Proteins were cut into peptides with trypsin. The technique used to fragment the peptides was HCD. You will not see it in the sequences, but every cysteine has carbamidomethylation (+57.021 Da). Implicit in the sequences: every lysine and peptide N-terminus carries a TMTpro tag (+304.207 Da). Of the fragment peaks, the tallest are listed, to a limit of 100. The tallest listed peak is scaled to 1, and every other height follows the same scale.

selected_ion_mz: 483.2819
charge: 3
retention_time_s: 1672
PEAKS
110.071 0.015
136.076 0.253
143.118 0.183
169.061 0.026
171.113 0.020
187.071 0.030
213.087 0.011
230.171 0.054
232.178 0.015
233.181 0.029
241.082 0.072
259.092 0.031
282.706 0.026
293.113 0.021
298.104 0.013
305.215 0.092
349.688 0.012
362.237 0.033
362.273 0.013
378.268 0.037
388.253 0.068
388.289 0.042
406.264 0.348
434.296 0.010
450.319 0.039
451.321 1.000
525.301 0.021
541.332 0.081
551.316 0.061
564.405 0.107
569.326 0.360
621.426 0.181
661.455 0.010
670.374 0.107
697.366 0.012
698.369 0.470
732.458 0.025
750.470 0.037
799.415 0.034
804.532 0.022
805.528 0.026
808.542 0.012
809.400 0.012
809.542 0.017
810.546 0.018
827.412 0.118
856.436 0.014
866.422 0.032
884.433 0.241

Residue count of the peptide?
Its length is 7 residues.

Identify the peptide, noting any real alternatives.
TYEEGLK
Est. probability: 99%

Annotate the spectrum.
ion	m/z
imm Y	136.076
int. GL-CO	143.118
int. EG-H2O	169.061
int. GL	171.113
int. EG	187.071
int. EE-H2O	241.082
int. EE	259.092
y2++	282.706
int. YE	293.113
cleaved tag	305.215
a1	378.268
b1	406.264
y1-NH3	434.296
y1	451.321
a2	541.332
b2-H2O	551.316
y2	564.405
b2	569.326
y3	621.426
a3	670.374
b3	698.369
y4-H2O	732.458
y4	750.470
a4	799.415
b4-H2O	809.400
b4	827.412
a5	856.436
b5-H2O	866.422
b5	884.433

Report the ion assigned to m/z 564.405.
The peak at m/z 564.405 is assigned to y2, which represents the last 2 residues (LK), charge 1+.

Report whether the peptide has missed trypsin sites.
It has none.

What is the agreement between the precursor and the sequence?
The calculated m/z comes out at 483.2811, for an error of +1.6 ppm.

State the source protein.
Stress-induced-phosphoprotein 1 (STIP1, P31948), residues 94 to 100.